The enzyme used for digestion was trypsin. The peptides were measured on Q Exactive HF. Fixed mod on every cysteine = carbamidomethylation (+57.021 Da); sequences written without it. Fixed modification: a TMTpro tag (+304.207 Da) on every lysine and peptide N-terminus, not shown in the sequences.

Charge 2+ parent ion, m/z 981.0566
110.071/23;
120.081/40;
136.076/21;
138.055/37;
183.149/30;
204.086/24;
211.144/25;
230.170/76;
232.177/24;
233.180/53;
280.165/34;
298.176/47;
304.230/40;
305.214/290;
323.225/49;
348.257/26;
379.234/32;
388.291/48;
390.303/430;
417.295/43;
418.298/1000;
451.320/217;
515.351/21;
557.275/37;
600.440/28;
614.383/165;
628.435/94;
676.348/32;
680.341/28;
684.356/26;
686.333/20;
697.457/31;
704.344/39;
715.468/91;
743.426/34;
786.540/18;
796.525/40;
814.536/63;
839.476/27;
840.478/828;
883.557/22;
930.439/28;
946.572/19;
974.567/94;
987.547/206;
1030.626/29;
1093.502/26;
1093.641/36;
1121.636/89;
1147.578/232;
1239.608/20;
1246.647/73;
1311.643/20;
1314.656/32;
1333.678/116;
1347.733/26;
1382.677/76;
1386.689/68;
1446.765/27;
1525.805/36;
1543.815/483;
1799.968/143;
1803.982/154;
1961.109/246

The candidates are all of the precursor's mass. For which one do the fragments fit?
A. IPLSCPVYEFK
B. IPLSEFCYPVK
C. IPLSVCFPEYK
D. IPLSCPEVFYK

(C)

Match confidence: near certain, 99%
Peak labels:
mz,ion
451.320,y1
614.383,y2
743.426,y3
840.478,y4
987.547,y5
1147.578,y6
1246.647,y7
1333.678,y8
1446.765,y9
1543.815,y10
418.298,b1
515.351,b2
628.435,b3
715.468,b4
814.536,b5
974.567,b6
1121.636,b7
1347.733,b9
1525.805,y10-H2O
697.457,b4-H2O
796.525,b5-H2O
390.303,a1
600.440,a3
786.540,a5
946.572,a6
1093.641,a7
1961.109,precursor
183.149,internal-PL-CO
211.144,internal-PL
280.165,internal-PLS-H2O
298.176,internal-PLS
557.275,internal-PLSVC
704.344,internal-PLSVCF
120.081,imm(F)
136.076,imm(Y)
305.214,cleaved tag